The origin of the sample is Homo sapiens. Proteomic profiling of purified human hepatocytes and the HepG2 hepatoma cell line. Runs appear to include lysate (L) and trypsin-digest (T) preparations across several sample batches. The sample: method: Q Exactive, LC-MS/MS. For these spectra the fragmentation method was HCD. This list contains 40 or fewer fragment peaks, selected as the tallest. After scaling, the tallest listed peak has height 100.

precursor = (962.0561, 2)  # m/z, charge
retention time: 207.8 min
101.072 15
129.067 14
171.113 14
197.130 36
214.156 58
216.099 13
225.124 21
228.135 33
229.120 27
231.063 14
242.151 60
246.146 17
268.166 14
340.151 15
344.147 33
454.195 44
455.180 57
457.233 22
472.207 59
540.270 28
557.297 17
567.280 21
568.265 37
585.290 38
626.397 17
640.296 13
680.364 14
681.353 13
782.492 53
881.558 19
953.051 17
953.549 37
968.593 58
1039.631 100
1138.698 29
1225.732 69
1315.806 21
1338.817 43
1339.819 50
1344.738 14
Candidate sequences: {"QIDDILSVASVRPAVLQV": "99%"}
PTMs: none; Calculated monoisotopic mass: 1922.0837 Da; Precursor error: +7.3 ppm; Share of listed intensity explained: 88%; Bonds covered: 10 of 17; Species: Homo sapiens; Measured neutral mass: 1922.098 Da; Stretches of unproven order: Q1-I2, R12-L16, Q17-V18
Marked peaks: 246.146 (y2) | 782.492 (y7) | 881.558 (y8) | 968.593 (y9) | 1039.631 (y10) | 1138.698 (y11) | 1225.732 (y12) | 1338.817 (y13) | 242.151 (b2) | 472.207 (b4) | 585.290 (b5) | 228.135 (y2-H2O) | 229.120 (y2-NH3) | 225.124 (b2-NH3) | 340.151 (b3-NH3) | 454.195 (b4-H2O) | 455.180 (b4-NH3) | 567.280 (b5-H2O) | 568.265 (b5-NH3) | 680.364 (b6-H2O) | 681.353 (b6-NH3) | 101.072 (a1) | 214.156 (a2) | 557.297 (a5) | 953.051 (prec-H2O^2+) | 953.549 (prec-NH3^2+) | 171.113 (int. VA) | 231.063 (int. DD) | 268.166 (int. PAV) | 344.147 (int. IDD) | 457.233 (int. IDDI) | 1339.819 (y13 isotope)